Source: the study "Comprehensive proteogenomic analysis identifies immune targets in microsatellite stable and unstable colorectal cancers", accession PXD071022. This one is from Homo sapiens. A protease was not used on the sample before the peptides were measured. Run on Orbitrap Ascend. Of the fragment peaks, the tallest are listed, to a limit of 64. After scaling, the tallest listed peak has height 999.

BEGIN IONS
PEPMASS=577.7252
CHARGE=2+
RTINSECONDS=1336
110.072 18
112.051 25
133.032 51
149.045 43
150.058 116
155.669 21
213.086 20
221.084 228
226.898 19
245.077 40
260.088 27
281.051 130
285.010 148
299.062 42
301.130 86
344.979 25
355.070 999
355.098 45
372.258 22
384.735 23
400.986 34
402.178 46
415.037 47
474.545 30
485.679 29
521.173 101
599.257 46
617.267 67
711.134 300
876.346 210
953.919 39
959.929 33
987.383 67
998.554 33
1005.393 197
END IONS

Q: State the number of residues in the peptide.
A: Residues: 10.

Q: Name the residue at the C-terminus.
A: Methionine (M).

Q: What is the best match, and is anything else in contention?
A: YHTSQSGDEM (almost certain, 99%)

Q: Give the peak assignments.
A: 110.072 [imm(H)] | 150.058 [y(1)] | 260.088 [int SGD] | 301.130 [b(2)] | 402.178 [b(3)] | 599.257 [b(5)-H2O] | 617.267 [b(5)] | 876.346 [b(8)] | 987.383 [b(9)-H2O] | 1005.393 [b(9)]

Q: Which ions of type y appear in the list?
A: y1.

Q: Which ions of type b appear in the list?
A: b2, b3, b5, b8 and b9.

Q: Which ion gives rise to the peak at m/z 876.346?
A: For m/z 876.346, the assignment is b(8): the first 8 residues (YHTSQSGD), charge 1+.